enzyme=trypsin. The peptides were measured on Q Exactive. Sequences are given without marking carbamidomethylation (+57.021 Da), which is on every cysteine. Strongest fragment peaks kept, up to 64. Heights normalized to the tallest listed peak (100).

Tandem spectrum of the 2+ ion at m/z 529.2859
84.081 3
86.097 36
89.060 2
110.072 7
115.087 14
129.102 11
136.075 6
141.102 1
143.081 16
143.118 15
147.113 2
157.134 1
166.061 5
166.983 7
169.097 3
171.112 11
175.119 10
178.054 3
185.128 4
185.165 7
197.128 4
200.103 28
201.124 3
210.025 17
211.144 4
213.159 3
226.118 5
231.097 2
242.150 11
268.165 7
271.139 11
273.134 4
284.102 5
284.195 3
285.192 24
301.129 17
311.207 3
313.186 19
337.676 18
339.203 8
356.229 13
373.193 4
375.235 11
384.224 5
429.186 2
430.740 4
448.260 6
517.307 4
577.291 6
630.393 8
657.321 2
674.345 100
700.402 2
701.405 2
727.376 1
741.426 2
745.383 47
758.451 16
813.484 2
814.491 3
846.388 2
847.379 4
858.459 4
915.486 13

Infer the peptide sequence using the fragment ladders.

The neutral mass is 1056.557 Da for the 2+ precursor at m/z 529.2859.

y-ion series, C-terminus onward, starting at 19.018 (water plus a proton):
y1 175.119: +156.101 = R
y3 375.235: +200.116 = a gap (could be L/I + S, or T + V, in either order)
y5 577.291: +202.056 = a gap (could be D + S, in either order)
y6 674.345: +97.054 = P
y7 745.383: +71.038 = A
y8 858.459: +113.076 = L/I
y9 915.486: +57.027 = G
Between the last y ion and the whole peptide (MH+): 142.08 = a gap consistent with A + A

b ladder, read from the N-terminal end, beginning with a proton (1.007):
b2 143.081: +142.074 = a gap consistent with A + A
b3 200.103: +57.022 = G
b4 313.186: +113.083 = L/I
b5 384.224: +71.038 = A

From these steps alone: [142.074]GLAP[202.056][200.116]R. Leu and Ile weigh the same, so both are written L.

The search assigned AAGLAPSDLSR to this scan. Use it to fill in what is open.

142.074: AA, 142.074 by calculation
202.056: SD, 202.059 by calculation
200.116: LS, 200.116 by calculation
Calculated mass 1056.556 Da; observed 1056.557 Da.

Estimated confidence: 0.99
Fragment assignments:
| m/z | ion |
|---|---|
| 86.10 | immonium L/I |
| 115.09 | a2+ |
| 141.10 | int(AP-CO) |
| 143.08 | b2+ |
| 143.12 | int(GL-CO) |
| 157.13 | int(LA-CO) |
| 169.10 | int(AP) |
| 171.11 | int(GL) |
| 175.12 | y1+ |
| 185.13 | int(LA) |
| 200.10 | b3+ |
| 201.12 | int(LS) |
| 242.15 | int(AGL) |
| 285.19 | a4+ |
| 313.19 | b4+ |
| 337.68 | y6++ |
| 339.20 | int(GLAP) |
| 356.23 | a5+ |
| 373.19 | y7++ |
| 375.24 | y3+ |
| 384.22 | b5+ |
| 577.29 | y5+ |
| 657.32 | y6-NH3+ |
| 674.35 | y6+ |
| 727.38 | y7-H2O+ |
| 745.38 | y7+ |
| 858.46 | y8+ |
| 915.49 | y9+ |